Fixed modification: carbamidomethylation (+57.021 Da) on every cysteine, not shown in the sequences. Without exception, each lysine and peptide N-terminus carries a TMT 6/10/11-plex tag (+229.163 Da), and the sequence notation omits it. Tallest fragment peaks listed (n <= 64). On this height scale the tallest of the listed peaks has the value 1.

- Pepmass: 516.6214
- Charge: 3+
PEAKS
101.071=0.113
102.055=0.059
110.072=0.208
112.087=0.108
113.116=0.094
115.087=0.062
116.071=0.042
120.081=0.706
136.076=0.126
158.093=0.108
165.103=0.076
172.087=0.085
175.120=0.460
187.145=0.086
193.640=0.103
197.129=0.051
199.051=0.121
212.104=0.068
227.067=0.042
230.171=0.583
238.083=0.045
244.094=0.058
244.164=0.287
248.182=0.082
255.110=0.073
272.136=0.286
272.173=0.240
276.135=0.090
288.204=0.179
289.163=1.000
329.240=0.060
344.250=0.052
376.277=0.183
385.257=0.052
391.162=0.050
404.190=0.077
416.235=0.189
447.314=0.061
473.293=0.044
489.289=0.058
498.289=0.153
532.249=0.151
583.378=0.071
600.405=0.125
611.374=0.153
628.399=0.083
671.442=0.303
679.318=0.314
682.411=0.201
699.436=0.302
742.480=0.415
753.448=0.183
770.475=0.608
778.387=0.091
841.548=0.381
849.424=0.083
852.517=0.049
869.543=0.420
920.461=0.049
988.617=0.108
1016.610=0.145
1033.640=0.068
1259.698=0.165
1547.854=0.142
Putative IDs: {"REIAAVFQDNR": "confident"}
Precursor mass error: +0.3 ppm; Matched intensity: 75%; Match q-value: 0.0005; From protein: Large ribosomal subunit protein uL10m (MRPL10, Q7Z7H8); Residues: 84-94; Species: Homo sapiens; Neutral mass: 1546.842 Da; Residues whose order the peaks leave open: E2-I3
Identified fragments: 175.120 [y1], 289.163 [y2], 404.190 [y3], 532.249 [y4], 679.318 [y5], 778.387 [y6], 849.424 [y7], 920.461 [y8], 193.640 [b1^2], 628.399 [b3], 699.436 [b4], 770.475 [b5], 869.543 [b6], 1016.610 [b7], 1259.698 [b9], 158.093 [y1-NH3], 272.136 [y2-NH3], 498.289 [b2-NH3], 611.374 [b3-NH3], 682.411 [b4-NH3], 753.448 [b5-NH3], 852.517 [b6-NH3], 600.405 [a3], 671.442 [a4], 742.480 [a5], 841.548 [a6], 988.617 [a7], 1547.854 [p], 244.094 [internal QD], 276.135 [internal FQ], 391.162 [internal FQD], 101.071 [imm(Q)], 102.055 [imm(E)], 112.087 [imm(R-NH3)], 120.081 [imm(F)], 230.171 [cleaved tag]

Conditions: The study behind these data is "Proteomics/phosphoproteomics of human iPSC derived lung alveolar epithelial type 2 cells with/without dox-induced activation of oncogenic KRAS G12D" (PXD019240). The sample material stems from Homo sapiens. Sample details: strain: iPSC line with NKX2-1 GFP and SFTPC tdTomato reporters; material: iPSC-derived alveolar epithelial type 2 cells; genotype: doxycycline-inducible KRAS G12D in AAVS1; extract: whole proteome; tmt mix: doxycycline vs vehicle. Enzyme used for proteolysis: trypsin. Acquisition instrument: Q Exactive HF-X. Charge deconvolution was applied to those fragments whose charge was readable.